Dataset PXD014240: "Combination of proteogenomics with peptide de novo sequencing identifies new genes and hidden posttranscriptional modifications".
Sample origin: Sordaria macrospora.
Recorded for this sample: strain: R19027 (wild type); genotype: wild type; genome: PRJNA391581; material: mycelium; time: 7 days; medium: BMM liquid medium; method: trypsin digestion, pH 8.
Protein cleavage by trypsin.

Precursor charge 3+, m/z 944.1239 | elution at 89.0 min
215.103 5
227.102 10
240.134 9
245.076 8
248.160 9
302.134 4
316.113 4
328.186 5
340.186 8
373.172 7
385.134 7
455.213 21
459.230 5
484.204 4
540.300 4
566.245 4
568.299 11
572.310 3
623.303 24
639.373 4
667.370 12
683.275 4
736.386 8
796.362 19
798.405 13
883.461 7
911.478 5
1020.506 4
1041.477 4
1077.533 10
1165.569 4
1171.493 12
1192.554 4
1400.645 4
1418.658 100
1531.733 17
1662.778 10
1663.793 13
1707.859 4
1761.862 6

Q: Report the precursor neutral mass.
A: M = (m/z − 1.00728) × 3 = 2829.350 Da.

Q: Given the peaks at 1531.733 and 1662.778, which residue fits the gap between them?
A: A gap of 131.045 fits methionine (M), residue mass 131.040.

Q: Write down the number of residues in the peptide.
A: 25 residues long.

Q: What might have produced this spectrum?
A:
1. ASVDEPELDLVMIPEDGHFLPYDTK, very high

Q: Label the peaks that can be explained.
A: 248.160 y2, 623.303 y5, 736.386 y6, 883.461 y7, 1020.506 y8, 1077.533 y9, 1192.554 y10, 1418.658 y12, 1531.733 y13, 1662.778 y14, 1761.862 y15, 373.172 b4, 1400.645 y12-H2O, 240.134 b3-H2O, 484.204 b5-H2O, 215.103 int. VD, 227.102 int. EP, 245.076 int. DE, 302.134 int. SVD, 328.186 int. DLV, 340.186 int. PEL, 455.213 int. PELD, 459.230 int. DLVM, 568.299 int. PELDL, 667.370 int. PELDLV, 683.275 int. PEDGHF, 1663.793 y14 13C

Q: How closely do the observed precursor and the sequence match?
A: Computed m/z 944.1212, giving +2.8 ppm error.